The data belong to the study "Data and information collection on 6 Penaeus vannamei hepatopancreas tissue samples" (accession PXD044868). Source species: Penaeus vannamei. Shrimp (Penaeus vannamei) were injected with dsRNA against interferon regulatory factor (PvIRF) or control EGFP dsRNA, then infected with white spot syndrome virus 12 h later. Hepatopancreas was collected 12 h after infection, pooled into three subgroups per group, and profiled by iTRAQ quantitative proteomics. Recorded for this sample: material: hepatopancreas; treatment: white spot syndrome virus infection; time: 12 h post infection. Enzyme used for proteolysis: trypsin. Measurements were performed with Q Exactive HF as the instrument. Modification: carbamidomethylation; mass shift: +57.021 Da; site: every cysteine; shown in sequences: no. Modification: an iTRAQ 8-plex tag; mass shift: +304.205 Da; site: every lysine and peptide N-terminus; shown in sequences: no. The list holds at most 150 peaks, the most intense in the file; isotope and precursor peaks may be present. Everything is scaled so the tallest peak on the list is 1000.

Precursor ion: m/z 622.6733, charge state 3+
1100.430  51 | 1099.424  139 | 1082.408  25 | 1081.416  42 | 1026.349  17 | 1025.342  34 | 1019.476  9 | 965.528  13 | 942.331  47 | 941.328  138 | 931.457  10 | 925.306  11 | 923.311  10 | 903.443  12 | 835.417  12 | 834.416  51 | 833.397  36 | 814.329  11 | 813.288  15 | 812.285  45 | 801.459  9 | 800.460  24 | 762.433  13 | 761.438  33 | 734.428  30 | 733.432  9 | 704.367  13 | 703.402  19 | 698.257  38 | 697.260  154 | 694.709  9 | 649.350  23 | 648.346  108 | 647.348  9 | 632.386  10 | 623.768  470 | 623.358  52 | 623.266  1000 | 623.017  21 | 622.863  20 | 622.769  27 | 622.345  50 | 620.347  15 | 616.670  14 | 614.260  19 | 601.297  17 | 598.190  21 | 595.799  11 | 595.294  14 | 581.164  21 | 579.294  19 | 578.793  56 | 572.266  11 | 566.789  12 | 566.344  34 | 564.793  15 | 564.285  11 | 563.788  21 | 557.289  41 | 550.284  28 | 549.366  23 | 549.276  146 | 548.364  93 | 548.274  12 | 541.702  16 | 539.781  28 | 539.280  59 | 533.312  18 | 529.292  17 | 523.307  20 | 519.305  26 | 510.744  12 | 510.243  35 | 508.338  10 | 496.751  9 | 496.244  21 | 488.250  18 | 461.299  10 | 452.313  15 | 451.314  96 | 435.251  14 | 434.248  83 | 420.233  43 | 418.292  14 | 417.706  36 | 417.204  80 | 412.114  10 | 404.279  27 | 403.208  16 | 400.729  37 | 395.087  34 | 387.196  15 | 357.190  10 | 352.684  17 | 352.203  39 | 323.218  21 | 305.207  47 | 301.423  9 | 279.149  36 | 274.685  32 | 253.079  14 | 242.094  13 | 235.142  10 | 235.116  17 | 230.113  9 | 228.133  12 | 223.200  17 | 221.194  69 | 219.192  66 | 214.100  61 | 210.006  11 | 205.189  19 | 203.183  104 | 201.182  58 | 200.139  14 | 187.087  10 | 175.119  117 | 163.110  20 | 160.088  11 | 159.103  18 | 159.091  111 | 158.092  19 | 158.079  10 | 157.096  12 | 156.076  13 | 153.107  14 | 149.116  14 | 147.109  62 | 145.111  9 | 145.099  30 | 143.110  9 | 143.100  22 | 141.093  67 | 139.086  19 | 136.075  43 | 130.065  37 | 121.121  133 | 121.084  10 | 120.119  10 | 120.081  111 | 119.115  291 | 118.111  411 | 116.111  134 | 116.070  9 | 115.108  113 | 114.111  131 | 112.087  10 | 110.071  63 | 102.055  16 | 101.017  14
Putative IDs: {"VDEIFGTPHDK": "90%"}
Modified residues: only the fixed ones
Calculated mass: 1865.0144 Da
From protein: H/ACA ribonucleoprotein complex subunit (C7M84_016043, A0A423SP14)
Position in protein: 73-83
Measured neutral mass: 1864.998 Da
Order taken from the database: F5-G6
Assigned peaks: 451.314: y1 +K, 566.344: y2 +D, 703.402: y3 +H, 352.203: y3^2+, 800.460: y4 +P, 400.729: y4^2+, 488.250: y10^3+, 404.279: b1 +V, 519.305: b2 +D, 648.346: b3 +E, 761.438: b4 +I, 965.528: b6 +FG, 620.347: a3, 733.432: a4, 616.670: p-18^3+, 102.055: Imm-E, 110.071: Imm-H, 114.111: reporter ion, 115.108: reporter ion, 116.111: reporter ion, 118.111: reporter ion, 119.115: reporter ion, 120.119: reporter ion, 121.121: reporter ion, 452.313: y1 13C, 649.350: b3 13C, 801.459: y4 13C